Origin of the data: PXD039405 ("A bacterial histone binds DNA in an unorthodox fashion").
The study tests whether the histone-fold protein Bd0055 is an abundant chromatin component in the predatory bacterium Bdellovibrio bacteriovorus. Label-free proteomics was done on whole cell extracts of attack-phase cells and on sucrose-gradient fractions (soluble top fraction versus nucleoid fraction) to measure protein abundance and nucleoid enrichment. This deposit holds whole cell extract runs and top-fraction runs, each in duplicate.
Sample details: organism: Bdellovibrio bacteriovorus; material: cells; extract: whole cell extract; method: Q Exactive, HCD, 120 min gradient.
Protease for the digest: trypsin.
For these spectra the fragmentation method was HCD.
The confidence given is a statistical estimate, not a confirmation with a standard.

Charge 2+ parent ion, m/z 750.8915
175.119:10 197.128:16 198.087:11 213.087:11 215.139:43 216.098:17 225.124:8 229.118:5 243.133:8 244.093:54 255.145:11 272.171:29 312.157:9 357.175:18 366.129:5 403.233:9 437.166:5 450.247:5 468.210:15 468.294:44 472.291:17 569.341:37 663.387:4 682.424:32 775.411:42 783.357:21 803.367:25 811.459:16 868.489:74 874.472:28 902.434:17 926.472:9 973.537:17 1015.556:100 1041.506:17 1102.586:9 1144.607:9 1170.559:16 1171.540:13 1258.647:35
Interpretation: EINQ[Deamidated]FGEITPVPR (90%) or EIN[Deamidated]QFGEITPVPR (5%)
Modified residues: deamidation on Q4; Molecular formula: C67H105N17O22; Theoretical neutral mass: 1499.7620 Da; Share of listed intensity explained: 66%; Backbone bonds with an ion: 10 of 12; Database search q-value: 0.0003; Neutral mass: 1499.768 Da
Assigned peaks, assuming the first: y9 at 1015.556 | y8 at 868.489 | int(NQ[Deamidated]) at 244.093 | y4 at 468.294 | a2 at 215.139 | y5 at 569.341 | y11 at 1258.647 | y6 at 682.424 | y2 at 272.171 | b3 at 357.175 | int(NQ[Deamidated]-CO) at 216.098 | y7 at 811.459 | int(PV) at 197.128 | b4-H2O at 468.210 | y2-NH3 at 255.145 | y1 at 175.119 | y10 at 1144.607 | b2 at 243.133 | b2-H2O at 225.124